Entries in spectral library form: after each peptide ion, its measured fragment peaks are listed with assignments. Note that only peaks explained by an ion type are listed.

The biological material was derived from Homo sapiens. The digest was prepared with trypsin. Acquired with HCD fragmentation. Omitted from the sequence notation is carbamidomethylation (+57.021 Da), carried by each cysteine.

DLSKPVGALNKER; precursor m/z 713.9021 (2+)
m=175.119 i=47 [y1]
m=198.124 i=65 [int(SK-H2O)]
m=201.124 i=71 [a2]
m=216.134 i=331 [int(SK)]
m=229.119 i=64 [b2]
m=316.151 i=59 [b3]
m=426.234 i=16 [b4-H2O]
m=444.245 i=14 [b4]
m=492.286 i=125 [y9²⁺]
m=556.330 i=81 [y10²⁺]
m=599.846 i=93 [y11²⁺]
m=656.387 i=69 [y12²⁺]
m=659.383 i=10 [y5]
m=704.902 i=39 [parent-H2O²⁺]
m=705.396 i=81 [parent-NH3²⁺]
m=787.440 i=124 [y7]
m=886.512 i=42 [y8]
m=966.528 i=25 [y9-NH3]
m=983.563 i=999 [y9]
m=1111.664 i=12 [y10]
m=1198.696 i=11 [y11]
m=1199.695 i=12 [y11 isotope]
Est. probability: 0.99

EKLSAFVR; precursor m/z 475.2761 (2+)
m=120.081 i=42 [immonium F]
m=158.092 i=25 [y1-NH3]
m=175.119 i=188 [y1]
m=219.149 i=17 [int(FV-CO)]
m=240.134 i=422 [b2-H2O]
m=247.143 i=19 [int(FV)]
m=257.160 i=58 [y2-NH3]
m=258.144 i=64 [b2]
m=274.187 i=54 [y2]
m=306.144 i=45 [int(SAF)]
m=353.217 i=152 [b3-H2O]
m=371.228 i=94 [b3]
m=404.229 i=48 [y3-NH3]
m=405.212 i=25 [int(SAFV)]
m=410.755 i=45 [y7²⁺]
m=421.255 i=165 [y3]
m=440.253 i=18 [b4-H2O]
m=466.271 i=100 [parent-H2O²⁺]
m=492.292 i=269 [y4]
m=561.313 i=37 [y5-H2O]
m=562.303 i=27 [y5-NH3]
m=579.324 i=979 [y5]
m=674.398 i=59 [y6-H2O]
m=692.407 i=999 [y6]
Est. probability: 0.99

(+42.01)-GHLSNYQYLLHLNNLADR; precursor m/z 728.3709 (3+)
m=110.072 i=536 [immonium H]
m=136.076 i=208 [immonium Y]
m=175.119 i=214 [y1]
m=209.103 i=173 [a2]
m=237.098 i=999 [b2]
m=251.150 i=95 [int(HL)]
m=322.186 i=95 [a3]
m=350.182 i=282 [b3]
m=437.214 i=95 [b4]
m=476.751 i=265 [y8²⁺]
m=551.258 i=103 [b5]
m=671.365 i=100 [y11²⁺]
m=702.353 i=391 [y6]
m=714.319 i=87 [b6]
m=722.702 i=203 [parent-NH3³⁺]
m=815.437 i=463 [y7]
m=816.928 i=85 [y13²⁺]
m=817.432 i=157 [y13²⁺ isotope]
m=873.952 i=101 [y14²⁺]
m=874.452 i=143 [y14²⁺ isotope]
m=908.959 i=75 [y15-NH3²⁺]
m=917.466 i=359 [y15²⁺]
m=917.966 i=537 [y15²⁺ isotope]
m=952.495 i=547 [y8]
m=974.009 i=126 [y16²⁺]
m=974.508 i=259 [y16²⁺ isotope]
m=1005.443 i=160 [b8]
m=1065.577 i=245 [y9]
m=1118.527 i=92 [b9]
m=1178.657 i=99 [y10]
m=1231.600 i=83 [b10]
Est. probability: 0.99

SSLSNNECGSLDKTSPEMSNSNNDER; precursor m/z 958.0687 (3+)
m=147.076 i=184 [a2]
m=175.071 i=371 [b2]
m=175.119 i=456 [y1]
m=201.123 i=147 [int(SL)]
m=202.082 i=121 [int(SN)]
m=227.102 i=319 [int(PE)]
m=244.128 i=132 [int(DK)]
m=270.144 i=680 [b3-H2O]
m=288.155 i=224 [b3]
m=304.161 i=827 [y2]
m=357.176 i=156 [b4-H2O]
m=375.187 i=174 [b4]
m=586.245 i=121 [b6-NH3]
m=646.761 i=741 [y11²⁺]
m=690.278 i=125 [y12²⁺]
m=715.289 i=129 [b7-NH3]
m=734.303 i=285 [y6]
m=804.846 i=159 [y14²⁺]
m=848.347 i=275 [y7]
m=862.358 i=125 [y15²⁺]
m=935.378 i=709 [y8]
m=990.929 i=316 [y18²⁺]
m=1066.420 i=362 [y9]
m=1070.945 i=413 [y19²⁺]
m=1135.465 i=218 [y20²⁺]
m=1192.485 i=239 [y21²⁺]
m=1195.463 i=125 [y10]
m=1249.508 i=271 [y22²⁺]
m=1292.510 i=817 [y11]
m=1293.522 i=999 [y11 isotope]
m=1379.551 i=201 [y12]
m=1480.593 i=135 [y13]
Est. probability: 0.99